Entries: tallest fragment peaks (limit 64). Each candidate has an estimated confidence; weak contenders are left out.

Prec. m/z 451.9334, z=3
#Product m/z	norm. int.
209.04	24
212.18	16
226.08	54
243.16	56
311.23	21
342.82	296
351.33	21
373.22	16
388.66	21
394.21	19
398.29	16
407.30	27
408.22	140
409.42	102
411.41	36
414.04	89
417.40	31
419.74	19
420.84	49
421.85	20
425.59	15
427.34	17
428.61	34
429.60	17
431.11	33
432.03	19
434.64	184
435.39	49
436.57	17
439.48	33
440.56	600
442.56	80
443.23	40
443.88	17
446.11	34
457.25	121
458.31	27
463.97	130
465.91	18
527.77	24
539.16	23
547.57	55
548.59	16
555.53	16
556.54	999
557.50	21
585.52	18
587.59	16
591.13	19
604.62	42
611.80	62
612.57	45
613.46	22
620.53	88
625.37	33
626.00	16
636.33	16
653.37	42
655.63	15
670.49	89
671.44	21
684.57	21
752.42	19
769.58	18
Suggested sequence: NQGKLEVKPNVK (99%)
Mods: none
Chemical formula: C59H104N18O18
Calculated mass: 1352.7776 Da
Precursor mass error: +0.6 ppm
Intensity explained: 64%
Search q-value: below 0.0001
Protein: NADP-dependent malic enzyme, malate dehydrogenase (maeB, A0A0H3K8Z1)
Organism: Staphylococcus aureus
Precursor neutral mass: 1352.778 Da
Residues whose order the peaks leave open: G3-K4, V7-K8, P9-V11
Peak identities: 243.16 is b2, 342.82 is y6^2, 407.30 is y7^2, 408.22 is y11-18^3, 414.04 is y11^3, 440.56 is b8-18^2, 457.25 is y4, 458.31 is y4 13C, 463.97 is y8^2, 556.54 is y10^2, 604.62 is b11^2, 620.53 is y11^2, 670.49 is b6, 671.44 is b6 13C, 684.57 is y6

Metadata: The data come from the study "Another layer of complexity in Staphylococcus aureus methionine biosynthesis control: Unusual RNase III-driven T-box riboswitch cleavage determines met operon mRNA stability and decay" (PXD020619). Sample from Staphylococcus aureus subsp. aureus str. Newman. Sample details: strain: Newman; material: cells; medium: chemically defined medium without methionine; treatment: methionine addition after methionine deprivation; dose: 10 mM methionine; time: 60 min after methionine addition; method: Orbitrap Elite, label-free. The digesting enzyme was trypsin. Fragmentation method: CID. MS2 resolution: low (0.5 m/z tolerance).